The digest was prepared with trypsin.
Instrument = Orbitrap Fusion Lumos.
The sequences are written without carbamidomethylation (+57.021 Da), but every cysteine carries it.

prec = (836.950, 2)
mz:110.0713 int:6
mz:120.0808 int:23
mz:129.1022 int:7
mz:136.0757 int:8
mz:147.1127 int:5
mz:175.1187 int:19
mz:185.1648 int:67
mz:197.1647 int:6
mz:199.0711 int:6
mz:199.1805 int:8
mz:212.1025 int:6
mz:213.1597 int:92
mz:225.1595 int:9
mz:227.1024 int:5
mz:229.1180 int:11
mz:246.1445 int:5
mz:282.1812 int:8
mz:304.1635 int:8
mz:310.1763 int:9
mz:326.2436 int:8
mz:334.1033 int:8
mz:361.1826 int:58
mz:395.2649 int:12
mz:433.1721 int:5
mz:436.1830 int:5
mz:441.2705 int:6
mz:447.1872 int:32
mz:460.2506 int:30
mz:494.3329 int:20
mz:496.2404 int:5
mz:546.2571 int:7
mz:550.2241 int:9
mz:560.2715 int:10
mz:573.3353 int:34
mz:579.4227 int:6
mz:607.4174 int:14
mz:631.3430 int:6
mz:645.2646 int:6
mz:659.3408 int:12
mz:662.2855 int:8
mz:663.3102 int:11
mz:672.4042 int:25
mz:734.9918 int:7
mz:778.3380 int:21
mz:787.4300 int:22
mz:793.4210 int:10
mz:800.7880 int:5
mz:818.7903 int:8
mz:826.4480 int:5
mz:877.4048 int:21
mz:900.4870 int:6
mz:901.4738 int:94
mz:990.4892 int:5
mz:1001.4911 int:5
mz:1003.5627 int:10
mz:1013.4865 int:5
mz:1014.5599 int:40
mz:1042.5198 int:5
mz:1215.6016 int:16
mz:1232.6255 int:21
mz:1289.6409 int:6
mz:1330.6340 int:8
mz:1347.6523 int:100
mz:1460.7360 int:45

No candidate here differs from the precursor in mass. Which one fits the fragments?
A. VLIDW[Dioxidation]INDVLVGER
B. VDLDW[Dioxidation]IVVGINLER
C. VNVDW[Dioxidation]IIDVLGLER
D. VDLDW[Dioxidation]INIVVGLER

Candidate A.

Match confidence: 90%
Ion assignments: 175.12: y1, 304.16: y2, 361.18: y3, 460.25: y4, 573.34: y5, 672.40: y6, 787.43: y7, 901.47: y8, 1014.56: y9, 1232.63: y10, 1347.65: y11, 1460.74: y12, 213.16: b2, 326.24: b3, 441.27: b4, 659.34: b5, 1001.49: b8, 1215.60: y10-NH3, 1330.63: y11-NH3, 185.16: a2, 631.34: a5, 229.12: int ID, 334.10: int DW[Dioxidation], 447.19: int IDW[Dioxidation], 560.27: int LIDW[Dioxidation]